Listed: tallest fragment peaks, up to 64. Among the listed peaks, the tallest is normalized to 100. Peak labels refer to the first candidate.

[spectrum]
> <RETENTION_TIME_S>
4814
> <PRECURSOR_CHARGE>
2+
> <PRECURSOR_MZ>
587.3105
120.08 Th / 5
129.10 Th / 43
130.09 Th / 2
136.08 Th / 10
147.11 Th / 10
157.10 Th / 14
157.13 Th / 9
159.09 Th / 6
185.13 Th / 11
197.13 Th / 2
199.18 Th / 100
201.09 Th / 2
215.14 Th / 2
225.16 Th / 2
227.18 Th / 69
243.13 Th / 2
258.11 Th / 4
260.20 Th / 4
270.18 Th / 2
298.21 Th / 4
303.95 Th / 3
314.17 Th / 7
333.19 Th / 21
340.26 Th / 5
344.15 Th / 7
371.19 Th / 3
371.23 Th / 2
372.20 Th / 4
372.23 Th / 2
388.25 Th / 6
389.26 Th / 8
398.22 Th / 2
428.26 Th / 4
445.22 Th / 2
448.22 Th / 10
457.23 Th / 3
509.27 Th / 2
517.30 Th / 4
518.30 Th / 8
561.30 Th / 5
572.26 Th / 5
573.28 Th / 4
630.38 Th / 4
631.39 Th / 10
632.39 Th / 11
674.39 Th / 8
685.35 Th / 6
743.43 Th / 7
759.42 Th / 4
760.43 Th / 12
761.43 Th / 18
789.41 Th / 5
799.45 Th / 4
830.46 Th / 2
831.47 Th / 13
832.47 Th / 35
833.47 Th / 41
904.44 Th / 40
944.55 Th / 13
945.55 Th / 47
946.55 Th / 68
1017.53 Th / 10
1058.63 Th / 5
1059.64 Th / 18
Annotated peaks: a2 at 129.10 | y1-17 at 130.09 | y1 at 147.11 | b2 at 157.10 | immonium W at 159.09 | b3 at 270.18 | y2 at 333.19 | int(IN[+0.9840]D) at 344.15 | y3 at 448.22 | int(IN[+0.9840]DI) at 457.23 | y8^2 at 509.27 | y4 at 561.30 | y5 at 674.39 | y6 at 789.41 | y7 at 904.44 | y8 at 1017.53
Candidates:
1. GVIN[+0.9840]DILDWK [secure]
Elemental formula: C54H84N12O17
Mass error: -1.1 ppm
Protein: Acetyl-CoA carboxylase 1 (Acaca, Q5SWU9)
Position in protein: 2199-2208
Residues the ladder does not order: G1-V2

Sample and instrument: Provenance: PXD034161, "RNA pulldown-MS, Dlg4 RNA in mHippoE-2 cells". Material from Mus musculus was analysed. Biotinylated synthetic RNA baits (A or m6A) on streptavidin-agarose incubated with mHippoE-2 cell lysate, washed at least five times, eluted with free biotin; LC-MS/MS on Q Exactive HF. Recorded for this sample: strain: mHippoE-2; material: hippocampal cell line lysate; extract: RNA pulldown, streptavidin-agarose, biotin elution. The protease here was trypsin. MS instrument: Q Exactive HF.